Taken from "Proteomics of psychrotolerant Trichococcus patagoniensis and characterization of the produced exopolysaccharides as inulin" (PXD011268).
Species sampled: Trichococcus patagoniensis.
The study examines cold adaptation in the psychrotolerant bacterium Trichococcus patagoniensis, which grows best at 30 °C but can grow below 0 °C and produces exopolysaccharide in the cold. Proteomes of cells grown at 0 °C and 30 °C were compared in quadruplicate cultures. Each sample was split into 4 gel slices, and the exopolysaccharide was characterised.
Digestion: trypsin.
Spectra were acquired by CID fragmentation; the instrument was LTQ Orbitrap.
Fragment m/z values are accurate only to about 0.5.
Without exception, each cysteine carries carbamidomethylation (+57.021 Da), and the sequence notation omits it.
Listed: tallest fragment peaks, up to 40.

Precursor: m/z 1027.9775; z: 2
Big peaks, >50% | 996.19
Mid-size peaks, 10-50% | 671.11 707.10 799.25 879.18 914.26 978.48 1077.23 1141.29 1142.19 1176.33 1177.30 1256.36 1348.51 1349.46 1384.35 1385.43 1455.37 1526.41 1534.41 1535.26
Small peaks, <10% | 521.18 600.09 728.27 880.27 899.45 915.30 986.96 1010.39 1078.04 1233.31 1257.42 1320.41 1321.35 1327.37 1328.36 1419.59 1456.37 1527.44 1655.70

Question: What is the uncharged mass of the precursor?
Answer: Neutral mass: 2053.940 Da; formula: (m/z − 1.00728) × 2.

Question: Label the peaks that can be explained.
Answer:
521.18: y4
707.10: y6 +AD
879.18: y8 +GD
1141.29: y10 +YV
1256.36: y11 +D
1327.37: y12 +A
1384.35: y13 +G
1455.37: y14 +A
1526.41: y15 +A
1655.70: y16 +E
600.09: b6
671.11: b7 +A
799.25: b9 +GA
914.26: b10 +D
1077.23: b11 +Y
1176.33: b12 +V
1233.31: b13 +G
1348.51: b14 +D
1419.59: b15 +A
1534.41: b16 +D
1320.41: a14
880.27: y8 isotope
915.30: b10 isotope
1078.04: b11 isotope
1142.19: y10 isotope
1177.30: b12 isotope
1257.42: y11 isotope
1328.36: y12 isotope
1349.46: b14 isotope
1385.43: y13 isotope
1456.37: y14 isotope
1527.44: y15 isotope
1535.26: b16 isotope

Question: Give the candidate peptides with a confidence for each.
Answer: AKEAEAAGADYVGDADM[+15.9949]VQK (prob. 0.99)

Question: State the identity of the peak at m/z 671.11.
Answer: At m/z 671.11: b7, corresponding to the first 7 residues (AKEAEAA), charge 1+.

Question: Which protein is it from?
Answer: Large ribosomal subunit protein uL1 (rplA, A0A2T5IJB3), residues 84 to 103.

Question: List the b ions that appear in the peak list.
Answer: b6, b7, b9, b10, b11, b12, b13, b14, b15 and b16.

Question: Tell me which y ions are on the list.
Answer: y4, y6, y8, y10, y11, y12, y13, y14, y15 and y16.